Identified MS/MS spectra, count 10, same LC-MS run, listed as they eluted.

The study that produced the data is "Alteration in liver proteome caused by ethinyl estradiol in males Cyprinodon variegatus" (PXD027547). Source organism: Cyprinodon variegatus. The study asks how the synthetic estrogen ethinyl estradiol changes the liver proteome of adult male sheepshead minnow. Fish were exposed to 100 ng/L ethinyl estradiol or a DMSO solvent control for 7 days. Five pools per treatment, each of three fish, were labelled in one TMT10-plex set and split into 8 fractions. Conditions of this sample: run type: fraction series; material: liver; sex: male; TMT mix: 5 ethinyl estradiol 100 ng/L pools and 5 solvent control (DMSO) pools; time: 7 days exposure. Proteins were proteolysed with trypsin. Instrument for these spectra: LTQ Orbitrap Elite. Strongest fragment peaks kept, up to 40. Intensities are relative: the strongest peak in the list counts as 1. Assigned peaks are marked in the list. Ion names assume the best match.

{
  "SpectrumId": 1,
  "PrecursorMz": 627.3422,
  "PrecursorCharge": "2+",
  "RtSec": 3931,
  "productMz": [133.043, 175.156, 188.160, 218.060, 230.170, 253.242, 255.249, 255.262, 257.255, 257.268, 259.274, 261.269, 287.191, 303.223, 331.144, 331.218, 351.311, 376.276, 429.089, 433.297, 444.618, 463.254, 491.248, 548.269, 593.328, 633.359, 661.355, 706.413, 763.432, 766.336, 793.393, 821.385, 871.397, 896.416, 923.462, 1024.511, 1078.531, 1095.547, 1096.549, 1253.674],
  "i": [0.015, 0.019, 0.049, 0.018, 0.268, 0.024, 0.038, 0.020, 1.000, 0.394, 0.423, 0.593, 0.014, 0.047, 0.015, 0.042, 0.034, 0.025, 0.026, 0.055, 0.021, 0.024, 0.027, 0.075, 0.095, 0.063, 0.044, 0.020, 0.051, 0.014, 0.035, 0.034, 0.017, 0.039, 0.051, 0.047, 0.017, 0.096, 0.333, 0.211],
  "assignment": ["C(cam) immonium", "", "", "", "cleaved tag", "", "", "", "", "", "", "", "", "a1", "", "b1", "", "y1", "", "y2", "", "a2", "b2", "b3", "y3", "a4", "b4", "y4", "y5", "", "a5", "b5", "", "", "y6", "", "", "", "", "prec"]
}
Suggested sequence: (+229.16)-TC(+57.02)GLC(+57.02)GK(+229.16), probable
Formula: C46[13C]8H94N12[15N]2O15S2 | Monoisotopic mass: 1252.6674 Da | Precursor mass error: +2.0 ppm | Share of listed intensity explained: 27%

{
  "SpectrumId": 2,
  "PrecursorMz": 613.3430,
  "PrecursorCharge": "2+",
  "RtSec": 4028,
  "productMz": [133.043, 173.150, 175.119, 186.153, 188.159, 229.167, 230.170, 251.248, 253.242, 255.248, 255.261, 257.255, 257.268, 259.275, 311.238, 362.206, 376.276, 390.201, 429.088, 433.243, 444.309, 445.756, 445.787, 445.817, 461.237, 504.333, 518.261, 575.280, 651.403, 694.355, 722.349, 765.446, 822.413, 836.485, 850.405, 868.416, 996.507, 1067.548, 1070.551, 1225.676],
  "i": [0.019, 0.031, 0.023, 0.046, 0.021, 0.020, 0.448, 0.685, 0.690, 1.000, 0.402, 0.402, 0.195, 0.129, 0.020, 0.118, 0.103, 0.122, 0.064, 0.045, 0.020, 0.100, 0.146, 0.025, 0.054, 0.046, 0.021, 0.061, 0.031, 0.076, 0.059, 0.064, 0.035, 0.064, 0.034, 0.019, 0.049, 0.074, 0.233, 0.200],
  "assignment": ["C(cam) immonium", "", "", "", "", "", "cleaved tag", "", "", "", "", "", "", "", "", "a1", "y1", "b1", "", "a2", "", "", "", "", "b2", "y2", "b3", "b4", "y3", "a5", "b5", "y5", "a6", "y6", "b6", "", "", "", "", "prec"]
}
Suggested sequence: (+229.16)-C(+57.02)AGGFQK(+229.16), probable
Formula: C48[13C]8H90N12[15N]2O14S | Monoisotopic mass: 1224.6691 Da | Precursor mass error: +1.9 ppm | Share of listed intensity explained: 27%

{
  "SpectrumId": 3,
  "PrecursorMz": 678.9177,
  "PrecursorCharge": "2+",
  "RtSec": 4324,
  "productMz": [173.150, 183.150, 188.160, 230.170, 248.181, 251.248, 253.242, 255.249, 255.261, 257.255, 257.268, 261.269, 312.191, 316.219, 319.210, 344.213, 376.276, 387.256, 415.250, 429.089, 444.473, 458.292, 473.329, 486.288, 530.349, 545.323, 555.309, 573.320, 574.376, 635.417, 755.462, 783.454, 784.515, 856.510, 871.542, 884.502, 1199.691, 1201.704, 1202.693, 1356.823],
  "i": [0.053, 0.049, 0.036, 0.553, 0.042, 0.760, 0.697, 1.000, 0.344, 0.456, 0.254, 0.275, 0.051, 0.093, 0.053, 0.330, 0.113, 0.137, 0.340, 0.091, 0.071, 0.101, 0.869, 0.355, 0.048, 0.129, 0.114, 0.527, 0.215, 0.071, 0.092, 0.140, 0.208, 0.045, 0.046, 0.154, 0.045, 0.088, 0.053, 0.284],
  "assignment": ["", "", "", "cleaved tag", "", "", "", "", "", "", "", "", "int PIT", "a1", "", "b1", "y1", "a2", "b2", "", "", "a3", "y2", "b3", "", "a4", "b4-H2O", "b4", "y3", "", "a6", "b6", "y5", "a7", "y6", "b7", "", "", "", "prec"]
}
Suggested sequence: (+229.16)-NAASPITPK(+229.16), confident
Formula: C55[13C]8H107N13[15N]2O17 | Monoisotopic mass: 1355.8178 Da | Precursor mass error: +2.2 ppm | Share of listed intensity explained: 52%

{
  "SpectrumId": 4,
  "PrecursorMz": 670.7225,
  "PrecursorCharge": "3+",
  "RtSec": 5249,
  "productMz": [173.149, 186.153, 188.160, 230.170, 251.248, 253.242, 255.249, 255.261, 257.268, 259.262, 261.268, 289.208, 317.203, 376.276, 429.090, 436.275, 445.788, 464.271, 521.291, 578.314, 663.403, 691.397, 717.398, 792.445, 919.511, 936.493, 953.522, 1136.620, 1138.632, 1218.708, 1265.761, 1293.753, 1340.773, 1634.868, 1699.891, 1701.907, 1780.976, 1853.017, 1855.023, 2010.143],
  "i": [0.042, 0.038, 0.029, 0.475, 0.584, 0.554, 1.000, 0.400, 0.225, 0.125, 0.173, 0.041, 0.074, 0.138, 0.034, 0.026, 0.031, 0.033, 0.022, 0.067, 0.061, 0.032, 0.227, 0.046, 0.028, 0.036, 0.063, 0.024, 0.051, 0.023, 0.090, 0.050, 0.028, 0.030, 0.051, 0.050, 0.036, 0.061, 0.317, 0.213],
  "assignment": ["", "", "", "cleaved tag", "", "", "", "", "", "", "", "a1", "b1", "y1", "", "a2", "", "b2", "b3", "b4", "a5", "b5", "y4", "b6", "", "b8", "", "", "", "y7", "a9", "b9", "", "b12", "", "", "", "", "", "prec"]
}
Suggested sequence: (+229.16)-SFGGITSGK(+229.16)PEDK(+229.16), probable
Formula: C81[13C]12H151N18[15N]3O27 | Monoisotopic mass: 2009.1402 Da | Precursor mass error: +2.7 ppm | Share of listed intensity explained: 30%

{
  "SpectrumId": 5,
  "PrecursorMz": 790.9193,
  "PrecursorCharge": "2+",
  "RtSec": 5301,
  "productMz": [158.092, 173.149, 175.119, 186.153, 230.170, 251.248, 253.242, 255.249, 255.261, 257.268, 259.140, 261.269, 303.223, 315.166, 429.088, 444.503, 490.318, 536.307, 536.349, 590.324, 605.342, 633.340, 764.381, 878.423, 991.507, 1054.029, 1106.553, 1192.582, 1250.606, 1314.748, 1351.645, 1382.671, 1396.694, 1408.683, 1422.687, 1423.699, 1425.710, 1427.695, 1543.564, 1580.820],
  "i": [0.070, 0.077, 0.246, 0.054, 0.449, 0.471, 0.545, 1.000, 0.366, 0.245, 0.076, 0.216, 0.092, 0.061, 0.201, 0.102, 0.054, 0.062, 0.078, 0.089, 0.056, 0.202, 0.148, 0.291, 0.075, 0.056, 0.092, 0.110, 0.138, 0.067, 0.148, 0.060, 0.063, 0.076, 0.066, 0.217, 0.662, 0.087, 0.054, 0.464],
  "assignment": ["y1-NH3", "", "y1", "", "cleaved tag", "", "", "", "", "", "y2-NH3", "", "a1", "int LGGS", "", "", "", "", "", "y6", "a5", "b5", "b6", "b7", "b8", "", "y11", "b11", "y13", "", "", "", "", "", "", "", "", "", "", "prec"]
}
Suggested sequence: (+229.16)-TGSGTMNLGGSLTR, confident
Formula: C61[13C]4H114N19[15N]O23S | Monoisotopic mass: 1579.8191 Da | Precursor mass error: +3.1 ppm | Share of listed intensity explained: 35%

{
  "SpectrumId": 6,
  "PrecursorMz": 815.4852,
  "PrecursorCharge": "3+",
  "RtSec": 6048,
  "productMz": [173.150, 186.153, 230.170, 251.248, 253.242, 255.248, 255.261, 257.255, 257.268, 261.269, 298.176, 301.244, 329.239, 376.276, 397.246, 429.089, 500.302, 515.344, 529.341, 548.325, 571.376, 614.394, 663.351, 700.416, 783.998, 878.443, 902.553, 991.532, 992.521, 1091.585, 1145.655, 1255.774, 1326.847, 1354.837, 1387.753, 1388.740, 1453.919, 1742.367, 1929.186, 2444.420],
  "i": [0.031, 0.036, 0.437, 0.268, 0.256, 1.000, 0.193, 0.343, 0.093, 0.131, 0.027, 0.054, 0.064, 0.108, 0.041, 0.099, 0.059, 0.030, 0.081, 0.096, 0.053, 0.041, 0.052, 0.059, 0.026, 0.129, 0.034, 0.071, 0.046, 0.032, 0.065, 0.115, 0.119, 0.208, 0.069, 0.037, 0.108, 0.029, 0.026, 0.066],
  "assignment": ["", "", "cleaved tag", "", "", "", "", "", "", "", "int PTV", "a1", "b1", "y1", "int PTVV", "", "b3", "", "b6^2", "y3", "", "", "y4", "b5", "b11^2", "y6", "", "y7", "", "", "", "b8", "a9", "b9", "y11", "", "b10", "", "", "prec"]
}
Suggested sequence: (+229.16)-VGNVTK(+229.16)PTVVISQDGDK(+229.16), confident
Formula: C99[13C]12H189N24[15N]3O33 | Monoisotopic mass: 2443.4255 Da | Precursor mass error: +3.4 ppm | Share of listed intensity explained: 41%

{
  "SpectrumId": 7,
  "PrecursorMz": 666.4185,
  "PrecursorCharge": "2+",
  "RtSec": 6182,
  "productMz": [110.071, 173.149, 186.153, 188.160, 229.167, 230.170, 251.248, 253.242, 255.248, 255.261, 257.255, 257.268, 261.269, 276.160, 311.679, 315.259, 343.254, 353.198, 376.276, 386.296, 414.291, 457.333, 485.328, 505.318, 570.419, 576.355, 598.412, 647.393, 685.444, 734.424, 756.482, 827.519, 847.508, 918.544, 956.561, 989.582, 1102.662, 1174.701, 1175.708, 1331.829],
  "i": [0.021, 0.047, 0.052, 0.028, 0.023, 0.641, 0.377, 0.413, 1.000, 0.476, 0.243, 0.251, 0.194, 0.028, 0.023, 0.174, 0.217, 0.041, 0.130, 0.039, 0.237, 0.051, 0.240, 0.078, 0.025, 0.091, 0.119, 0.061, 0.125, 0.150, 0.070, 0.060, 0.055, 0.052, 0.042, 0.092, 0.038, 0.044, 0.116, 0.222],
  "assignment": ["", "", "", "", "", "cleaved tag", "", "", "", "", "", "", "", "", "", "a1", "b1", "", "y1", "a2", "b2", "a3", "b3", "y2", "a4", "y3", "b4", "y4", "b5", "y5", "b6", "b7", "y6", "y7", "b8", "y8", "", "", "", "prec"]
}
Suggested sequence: (+229.16)-LAALSAAEK(+229.16), confident
Formula: C54[13C]8H108N12[15N]2O17 | Monoisotopic mass: 1330.8226 Da | Precursor mass error: -0.1 ppm | Share of listed intensity explained: 46%

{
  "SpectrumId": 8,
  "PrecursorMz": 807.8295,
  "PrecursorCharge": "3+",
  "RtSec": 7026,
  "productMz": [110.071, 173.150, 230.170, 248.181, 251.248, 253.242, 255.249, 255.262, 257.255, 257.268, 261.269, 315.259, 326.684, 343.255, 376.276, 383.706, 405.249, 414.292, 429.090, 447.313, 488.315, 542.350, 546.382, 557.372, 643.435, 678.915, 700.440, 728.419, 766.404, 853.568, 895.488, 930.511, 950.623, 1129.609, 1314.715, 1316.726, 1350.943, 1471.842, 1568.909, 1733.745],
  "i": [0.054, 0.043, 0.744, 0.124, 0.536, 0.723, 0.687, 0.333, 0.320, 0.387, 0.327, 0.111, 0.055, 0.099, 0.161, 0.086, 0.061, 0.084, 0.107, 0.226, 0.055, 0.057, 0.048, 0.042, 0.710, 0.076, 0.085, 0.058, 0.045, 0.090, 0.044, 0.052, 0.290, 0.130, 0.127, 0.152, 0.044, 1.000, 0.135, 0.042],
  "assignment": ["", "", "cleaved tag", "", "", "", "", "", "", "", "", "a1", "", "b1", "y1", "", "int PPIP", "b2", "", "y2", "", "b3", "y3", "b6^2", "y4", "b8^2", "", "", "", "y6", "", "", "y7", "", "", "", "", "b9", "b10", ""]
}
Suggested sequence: (+229.16)-IAQTLK(+229.16)ENDPPIPVAK(+229.16), confident
Formula: C102[13C]12H192N23[15N]3O30 | Monoisotopic mass: 2420.4611 Da | Precursor mass error: +2.3 ppm | Share of listed intensity explained: 46%

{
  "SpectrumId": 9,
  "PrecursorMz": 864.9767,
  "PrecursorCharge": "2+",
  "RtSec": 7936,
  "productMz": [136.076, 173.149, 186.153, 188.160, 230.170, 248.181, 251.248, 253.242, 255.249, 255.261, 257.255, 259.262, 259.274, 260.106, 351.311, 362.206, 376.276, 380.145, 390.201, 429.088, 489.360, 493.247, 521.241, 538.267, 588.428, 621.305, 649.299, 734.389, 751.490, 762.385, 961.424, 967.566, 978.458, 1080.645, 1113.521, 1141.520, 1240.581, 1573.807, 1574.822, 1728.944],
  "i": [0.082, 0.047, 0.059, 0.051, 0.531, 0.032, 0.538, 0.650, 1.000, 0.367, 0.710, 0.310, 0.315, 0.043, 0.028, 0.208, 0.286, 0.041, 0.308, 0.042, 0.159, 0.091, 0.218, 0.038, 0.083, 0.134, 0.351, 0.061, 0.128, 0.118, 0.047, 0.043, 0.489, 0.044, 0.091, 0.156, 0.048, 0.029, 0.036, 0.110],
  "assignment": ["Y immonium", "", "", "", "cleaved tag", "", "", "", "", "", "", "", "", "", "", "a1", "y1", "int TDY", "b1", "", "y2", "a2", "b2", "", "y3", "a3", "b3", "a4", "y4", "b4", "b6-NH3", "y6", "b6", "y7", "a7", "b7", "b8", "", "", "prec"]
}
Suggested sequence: (+229.16)-C(+57.02)MQLTDYVIK(+229.16), confident
Formula: C71[13C]8H131N15[15N]2O21S2 | Monoisotopic mass: 1727.9356 Da | Precursor mass error: +1.9 ppm | Share of listed intensity explained: 47%

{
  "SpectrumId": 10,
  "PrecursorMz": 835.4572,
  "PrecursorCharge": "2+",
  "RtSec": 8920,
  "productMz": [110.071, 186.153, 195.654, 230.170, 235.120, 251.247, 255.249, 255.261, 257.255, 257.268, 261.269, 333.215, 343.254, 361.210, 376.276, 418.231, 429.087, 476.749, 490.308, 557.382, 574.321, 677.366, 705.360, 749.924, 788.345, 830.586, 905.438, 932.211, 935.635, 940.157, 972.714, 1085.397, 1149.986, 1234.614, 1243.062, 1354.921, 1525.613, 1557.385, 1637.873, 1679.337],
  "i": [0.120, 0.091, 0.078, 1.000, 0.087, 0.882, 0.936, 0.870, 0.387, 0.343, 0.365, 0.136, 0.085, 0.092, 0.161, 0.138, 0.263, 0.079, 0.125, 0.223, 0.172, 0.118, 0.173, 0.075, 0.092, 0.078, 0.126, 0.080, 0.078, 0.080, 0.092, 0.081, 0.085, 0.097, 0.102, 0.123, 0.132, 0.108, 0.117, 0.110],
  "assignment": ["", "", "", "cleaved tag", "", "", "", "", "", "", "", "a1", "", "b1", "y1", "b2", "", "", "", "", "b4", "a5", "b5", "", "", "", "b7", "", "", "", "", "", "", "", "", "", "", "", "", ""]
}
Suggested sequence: (+229.16)-MGVGMAEFLEK(+229.16), probable
Formula: C69[13C]8H126N14[15N]2O20S2 | Monoisotopic mass: 1668.8985 Da | Precursor mass error: +0.8 ppm | Share of listed intensity explained: 25%